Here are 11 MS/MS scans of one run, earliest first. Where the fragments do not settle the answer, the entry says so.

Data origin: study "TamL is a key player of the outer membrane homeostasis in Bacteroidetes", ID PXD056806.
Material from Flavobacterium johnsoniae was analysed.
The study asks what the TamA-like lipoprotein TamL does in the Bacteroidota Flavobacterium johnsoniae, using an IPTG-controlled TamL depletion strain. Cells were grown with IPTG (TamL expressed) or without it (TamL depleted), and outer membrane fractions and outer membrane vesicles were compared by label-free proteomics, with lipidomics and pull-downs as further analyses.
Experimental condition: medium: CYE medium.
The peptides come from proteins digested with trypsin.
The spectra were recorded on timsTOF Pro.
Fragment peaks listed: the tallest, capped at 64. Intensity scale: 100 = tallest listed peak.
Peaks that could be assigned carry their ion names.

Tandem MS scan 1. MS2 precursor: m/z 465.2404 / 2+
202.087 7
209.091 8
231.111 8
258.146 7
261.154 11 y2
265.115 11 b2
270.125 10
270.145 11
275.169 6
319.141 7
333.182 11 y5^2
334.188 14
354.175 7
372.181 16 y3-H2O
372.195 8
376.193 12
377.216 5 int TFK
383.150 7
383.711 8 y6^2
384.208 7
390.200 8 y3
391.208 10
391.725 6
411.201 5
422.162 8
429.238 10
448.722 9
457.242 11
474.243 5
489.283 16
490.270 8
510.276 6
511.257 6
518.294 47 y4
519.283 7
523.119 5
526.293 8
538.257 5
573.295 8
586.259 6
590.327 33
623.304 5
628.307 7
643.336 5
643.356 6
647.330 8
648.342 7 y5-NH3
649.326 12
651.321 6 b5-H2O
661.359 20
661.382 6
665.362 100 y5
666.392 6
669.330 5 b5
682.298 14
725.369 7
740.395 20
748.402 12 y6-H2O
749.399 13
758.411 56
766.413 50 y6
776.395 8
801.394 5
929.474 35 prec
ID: YTFKENK, confident
Bonds covered: 5 of 6
Measured neutral mass: 928.466 Da

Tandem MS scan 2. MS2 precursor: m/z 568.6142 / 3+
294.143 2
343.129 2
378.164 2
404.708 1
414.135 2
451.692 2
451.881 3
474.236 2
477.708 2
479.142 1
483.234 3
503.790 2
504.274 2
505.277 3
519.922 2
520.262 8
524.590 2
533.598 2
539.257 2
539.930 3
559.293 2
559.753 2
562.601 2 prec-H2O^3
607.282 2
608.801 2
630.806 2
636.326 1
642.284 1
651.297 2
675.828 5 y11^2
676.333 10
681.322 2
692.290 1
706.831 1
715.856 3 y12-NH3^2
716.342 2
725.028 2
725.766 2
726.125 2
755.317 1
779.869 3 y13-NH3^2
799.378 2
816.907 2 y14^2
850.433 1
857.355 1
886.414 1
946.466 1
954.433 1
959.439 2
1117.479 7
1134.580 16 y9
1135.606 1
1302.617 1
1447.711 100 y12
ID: AGQPTDERPEEYLAK, probable
Bonds covered: 4 of 14
Protein: Uncharacterized protein (SAMN05444388_106107, A0A1M5PY82)
Position in protein: 107-121
Protein's organism: Flavobacterium johnsoniae
Measured neutral mass: 1702.821 Da

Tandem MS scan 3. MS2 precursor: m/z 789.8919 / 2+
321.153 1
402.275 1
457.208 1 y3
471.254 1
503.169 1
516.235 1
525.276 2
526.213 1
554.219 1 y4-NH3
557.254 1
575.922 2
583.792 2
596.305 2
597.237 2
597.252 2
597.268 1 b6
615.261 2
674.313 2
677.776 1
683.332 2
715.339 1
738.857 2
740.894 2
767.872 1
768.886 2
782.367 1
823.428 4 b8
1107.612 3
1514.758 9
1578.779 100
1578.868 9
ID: SATEHAILNANYM(ox)K, possible
Measured neutral mass: 1577.769 Da

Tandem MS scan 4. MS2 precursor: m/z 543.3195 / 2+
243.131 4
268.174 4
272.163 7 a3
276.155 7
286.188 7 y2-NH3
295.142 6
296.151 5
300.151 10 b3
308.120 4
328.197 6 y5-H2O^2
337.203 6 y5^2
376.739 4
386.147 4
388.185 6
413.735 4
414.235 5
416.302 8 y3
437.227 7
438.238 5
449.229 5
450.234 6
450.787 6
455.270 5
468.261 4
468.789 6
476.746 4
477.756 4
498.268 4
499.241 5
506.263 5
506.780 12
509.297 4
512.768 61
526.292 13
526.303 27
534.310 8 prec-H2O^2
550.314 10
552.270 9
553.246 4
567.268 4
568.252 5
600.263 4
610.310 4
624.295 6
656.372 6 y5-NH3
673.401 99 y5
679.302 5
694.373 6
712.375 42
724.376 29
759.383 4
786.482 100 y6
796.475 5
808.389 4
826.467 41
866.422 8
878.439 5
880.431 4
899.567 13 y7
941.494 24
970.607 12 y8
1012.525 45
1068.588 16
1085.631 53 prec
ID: DALIEQLKR, confident
Bonds covered: 5 of 8
Protein: Saccharopine dehydrogenase [NAD(+), L-lysine-forming] (Fjoh_4787, A5FAH7)
Position in protein: 164-172
Protein's organism: Flavobacterium johnsoniae
Measured neutral mass: 1084.624 Da

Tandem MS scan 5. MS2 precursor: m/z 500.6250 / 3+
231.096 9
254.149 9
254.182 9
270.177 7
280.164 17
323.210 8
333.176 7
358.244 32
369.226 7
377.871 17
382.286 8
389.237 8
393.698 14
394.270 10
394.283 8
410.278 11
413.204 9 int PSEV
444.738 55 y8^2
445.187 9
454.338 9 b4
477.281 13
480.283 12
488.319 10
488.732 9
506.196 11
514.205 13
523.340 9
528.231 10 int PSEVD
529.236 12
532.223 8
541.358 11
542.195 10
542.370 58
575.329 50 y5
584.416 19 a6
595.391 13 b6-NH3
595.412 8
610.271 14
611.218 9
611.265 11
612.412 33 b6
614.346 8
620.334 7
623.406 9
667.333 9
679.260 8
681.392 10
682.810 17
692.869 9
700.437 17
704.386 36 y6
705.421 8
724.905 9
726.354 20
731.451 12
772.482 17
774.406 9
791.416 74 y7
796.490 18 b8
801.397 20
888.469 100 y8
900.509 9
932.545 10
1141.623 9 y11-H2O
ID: KVILSAPSEVDTIK, probable
Bonds covered: 5 of 13
Protein: Glyceraldehyde 3-phosphate dehydrogenase (SAMN05444388_103213, A0A1M5KU26)
Position in protein: 116-129
Protein's organism: Flavobacterium johnsoniae
Measured neutral mass: 1498.853 Da

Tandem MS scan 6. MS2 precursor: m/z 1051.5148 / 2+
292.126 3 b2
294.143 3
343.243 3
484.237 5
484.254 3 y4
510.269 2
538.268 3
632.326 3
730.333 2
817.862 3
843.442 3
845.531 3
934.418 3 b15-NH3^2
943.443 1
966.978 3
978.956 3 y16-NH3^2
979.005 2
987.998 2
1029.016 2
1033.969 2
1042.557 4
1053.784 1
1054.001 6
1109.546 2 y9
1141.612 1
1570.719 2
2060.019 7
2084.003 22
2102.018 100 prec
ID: QYQITMLDNLHNFHEAK, possible
Measured neutral mass: 2101.015 Da

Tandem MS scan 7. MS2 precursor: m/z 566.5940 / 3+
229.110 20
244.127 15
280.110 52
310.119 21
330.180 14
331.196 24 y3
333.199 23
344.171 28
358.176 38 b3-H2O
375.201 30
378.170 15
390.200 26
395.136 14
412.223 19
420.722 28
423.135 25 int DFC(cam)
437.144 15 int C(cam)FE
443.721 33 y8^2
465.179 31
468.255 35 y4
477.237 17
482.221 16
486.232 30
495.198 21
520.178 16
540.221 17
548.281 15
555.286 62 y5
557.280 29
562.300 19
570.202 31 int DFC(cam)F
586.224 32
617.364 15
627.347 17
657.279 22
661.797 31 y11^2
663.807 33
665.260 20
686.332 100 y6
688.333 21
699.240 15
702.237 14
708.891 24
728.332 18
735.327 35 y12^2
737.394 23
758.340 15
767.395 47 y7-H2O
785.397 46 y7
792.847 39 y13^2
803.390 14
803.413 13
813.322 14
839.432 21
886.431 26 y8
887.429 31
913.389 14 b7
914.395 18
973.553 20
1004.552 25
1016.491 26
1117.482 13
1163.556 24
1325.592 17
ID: IDFC(cam)FETVMSHPSK, confident
Bonds covered: 9 of 13
Protein: Predicted ABC-type ATPase (SAMN05444388_12332, A0A1M5W5T4)
Position in protein: 123-136
Protein's organism: Flavobacterium johnsoniae
Measured neutral mass: 1696.760 Da

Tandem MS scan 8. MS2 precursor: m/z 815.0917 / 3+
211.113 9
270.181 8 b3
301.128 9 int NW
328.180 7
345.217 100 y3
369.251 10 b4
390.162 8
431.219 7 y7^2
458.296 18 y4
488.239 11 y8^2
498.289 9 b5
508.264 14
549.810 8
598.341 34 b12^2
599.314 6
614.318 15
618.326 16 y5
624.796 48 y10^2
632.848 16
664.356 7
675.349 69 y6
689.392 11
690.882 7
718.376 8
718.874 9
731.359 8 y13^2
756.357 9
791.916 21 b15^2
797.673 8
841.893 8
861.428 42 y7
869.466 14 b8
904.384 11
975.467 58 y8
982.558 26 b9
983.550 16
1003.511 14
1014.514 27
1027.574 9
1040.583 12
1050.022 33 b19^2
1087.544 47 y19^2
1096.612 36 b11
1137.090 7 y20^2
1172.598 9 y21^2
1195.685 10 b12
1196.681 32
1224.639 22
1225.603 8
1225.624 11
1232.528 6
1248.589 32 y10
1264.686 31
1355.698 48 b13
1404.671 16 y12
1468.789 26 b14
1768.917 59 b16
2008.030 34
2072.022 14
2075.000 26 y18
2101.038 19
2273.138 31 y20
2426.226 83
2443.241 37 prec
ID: VAVVEKENLGGVC(cam)LNWGC(cam)IPTK, confident
Bonds covered: 17 of 21
Measured neutral mass: 2442.253 Da

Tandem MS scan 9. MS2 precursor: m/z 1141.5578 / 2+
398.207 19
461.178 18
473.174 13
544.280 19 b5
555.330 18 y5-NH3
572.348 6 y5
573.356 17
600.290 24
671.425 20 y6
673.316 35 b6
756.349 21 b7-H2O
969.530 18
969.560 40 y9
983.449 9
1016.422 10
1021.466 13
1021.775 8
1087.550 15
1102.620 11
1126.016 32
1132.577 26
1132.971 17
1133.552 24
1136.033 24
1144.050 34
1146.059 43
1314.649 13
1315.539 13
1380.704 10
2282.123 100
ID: VIEMAETMNYMPNSVAVNLR, probable
Bonds covered: 5 of 19
Measured neutral mass: 2281.101 Da

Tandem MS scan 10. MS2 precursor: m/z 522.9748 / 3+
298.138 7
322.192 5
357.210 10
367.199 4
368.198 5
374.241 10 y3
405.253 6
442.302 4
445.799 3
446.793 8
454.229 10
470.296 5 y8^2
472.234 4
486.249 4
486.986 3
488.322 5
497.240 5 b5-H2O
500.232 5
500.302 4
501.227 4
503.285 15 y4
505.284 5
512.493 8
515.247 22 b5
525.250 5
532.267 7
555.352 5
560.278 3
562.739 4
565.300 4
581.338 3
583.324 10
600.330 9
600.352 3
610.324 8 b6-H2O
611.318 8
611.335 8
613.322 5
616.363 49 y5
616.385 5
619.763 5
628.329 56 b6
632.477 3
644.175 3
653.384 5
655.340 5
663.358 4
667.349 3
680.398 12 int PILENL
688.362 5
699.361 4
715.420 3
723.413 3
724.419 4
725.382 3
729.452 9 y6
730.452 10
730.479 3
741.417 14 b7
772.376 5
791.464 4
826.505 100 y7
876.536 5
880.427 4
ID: KDPSSILPILENLK, confident
Bonds covered: 7 of 13
Protein: 3-methyladenine DNA glycosylase AlkC (SAMN05444388_10487, A0A1M5M8S9)
Position in protein: 175-188
Protein's organism: Flavobacterium johnsoniae
Measured neutral mass: 1565.903 Da

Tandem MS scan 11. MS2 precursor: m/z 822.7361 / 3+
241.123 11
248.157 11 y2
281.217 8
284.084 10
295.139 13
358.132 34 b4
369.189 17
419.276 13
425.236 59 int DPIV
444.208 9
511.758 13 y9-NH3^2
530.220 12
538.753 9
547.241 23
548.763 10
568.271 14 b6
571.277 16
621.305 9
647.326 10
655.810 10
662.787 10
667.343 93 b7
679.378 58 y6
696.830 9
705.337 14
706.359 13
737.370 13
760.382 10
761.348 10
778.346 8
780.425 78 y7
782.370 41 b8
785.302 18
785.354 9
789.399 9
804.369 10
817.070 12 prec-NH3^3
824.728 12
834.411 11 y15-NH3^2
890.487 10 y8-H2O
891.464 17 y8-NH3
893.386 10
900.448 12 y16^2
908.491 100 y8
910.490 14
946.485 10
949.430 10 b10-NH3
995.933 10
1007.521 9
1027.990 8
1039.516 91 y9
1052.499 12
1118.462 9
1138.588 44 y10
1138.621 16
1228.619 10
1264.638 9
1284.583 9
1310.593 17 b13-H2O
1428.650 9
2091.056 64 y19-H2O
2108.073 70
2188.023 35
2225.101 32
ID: GNADPIVDPSQFSVMQTNFGITK, probable
Bonds covered: 10 of 22
Protein: Cytochrome c (SAMN05444388_108134, A0A1M5RGK7)
Position in protein: 91-113
Protein's organism: Flavobacterium johnsoniae
Measured neutral mass: 2465.186 Da